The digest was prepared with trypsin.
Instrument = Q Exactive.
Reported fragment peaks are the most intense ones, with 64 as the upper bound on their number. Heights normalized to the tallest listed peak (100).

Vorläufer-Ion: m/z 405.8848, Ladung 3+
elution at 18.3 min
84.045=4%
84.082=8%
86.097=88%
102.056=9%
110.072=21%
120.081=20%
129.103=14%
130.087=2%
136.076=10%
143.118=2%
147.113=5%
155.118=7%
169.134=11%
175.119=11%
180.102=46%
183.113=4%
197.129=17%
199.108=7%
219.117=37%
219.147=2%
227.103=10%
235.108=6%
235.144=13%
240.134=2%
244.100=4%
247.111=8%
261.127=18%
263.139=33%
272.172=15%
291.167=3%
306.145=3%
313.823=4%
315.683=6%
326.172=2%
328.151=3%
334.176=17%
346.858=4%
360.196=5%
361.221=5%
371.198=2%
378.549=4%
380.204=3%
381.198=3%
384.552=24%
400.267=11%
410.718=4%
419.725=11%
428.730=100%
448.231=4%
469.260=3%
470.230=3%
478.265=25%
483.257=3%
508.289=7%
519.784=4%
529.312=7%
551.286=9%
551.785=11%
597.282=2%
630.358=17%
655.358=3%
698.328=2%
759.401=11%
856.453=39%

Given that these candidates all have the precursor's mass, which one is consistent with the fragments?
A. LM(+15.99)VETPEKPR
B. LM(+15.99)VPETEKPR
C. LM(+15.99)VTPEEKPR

LM(+15.99)VPETEKPR, option B. The counts of b and y ions that match are 10 for A, 14 for B and 10 for C.

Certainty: 0.99
Peak labels:
y(7)^2+ 428.730
imm L/I 86.097
y(7) 856.453
internal M(+15.99)V-28 219.117
y(8)^2+ 478.265
prec-64^3+ 384.552
b(2) 261.127
y(5) 630.358
b(2)-64 197.129
y(2) 272.172
y(7)-18^2+ 419.725
y(9)^2+ 551.785
y(6) 759.401
y(1) 175.119
y(3) 400.267
internal PE 227.103
imm E 102.056
imm K-17 84.082
internal M(+15.99)V 247.111
internal PE-28 199.108
y(4) 529.312
y(5)^2+ 315.683
b(3) 360.196
imm E-18 84.045
y(9)-64^2+ 519.784
y(8)-18^2+ 469.260
y(6)^2+ 380.204
internal PET 328.151
y(6)-18^2+ 371.198
internal VPE 326.172